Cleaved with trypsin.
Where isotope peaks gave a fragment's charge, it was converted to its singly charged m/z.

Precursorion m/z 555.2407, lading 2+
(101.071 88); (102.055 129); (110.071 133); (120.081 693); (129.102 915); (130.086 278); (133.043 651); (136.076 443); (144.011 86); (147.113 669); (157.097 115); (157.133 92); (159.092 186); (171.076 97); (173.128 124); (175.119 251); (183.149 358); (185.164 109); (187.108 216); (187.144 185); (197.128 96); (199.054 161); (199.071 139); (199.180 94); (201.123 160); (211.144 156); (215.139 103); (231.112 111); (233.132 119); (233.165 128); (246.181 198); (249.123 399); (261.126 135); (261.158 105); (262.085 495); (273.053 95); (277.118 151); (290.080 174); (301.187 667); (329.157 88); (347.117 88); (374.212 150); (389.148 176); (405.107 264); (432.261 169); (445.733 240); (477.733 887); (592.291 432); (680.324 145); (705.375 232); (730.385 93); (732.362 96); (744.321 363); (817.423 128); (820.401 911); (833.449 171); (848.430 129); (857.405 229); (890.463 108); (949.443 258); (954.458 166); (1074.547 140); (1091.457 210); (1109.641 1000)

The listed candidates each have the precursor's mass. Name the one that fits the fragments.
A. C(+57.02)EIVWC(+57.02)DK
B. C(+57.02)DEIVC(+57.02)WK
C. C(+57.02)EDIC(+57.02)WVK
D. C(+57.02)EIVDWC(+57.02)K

Answer: C, C(+57.02)EDIC(+57.02)WVK.

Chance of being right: 99%
Peaks accounted for: 102.055 imm. E | 129.102 y1-H2O | 130.086 y1-NH3 | 133.043 a1 | 147.113 y1 | 159.092 imm. W | 246.181 y2 | 262.085 a2 | 290.080 b2 | 389.148 internal DIC(+57.02) | 405.107 b3 | 432.261 y3 | 592.291 y4 | 705.375 y5 | 820.401 y6 | 949.443 y7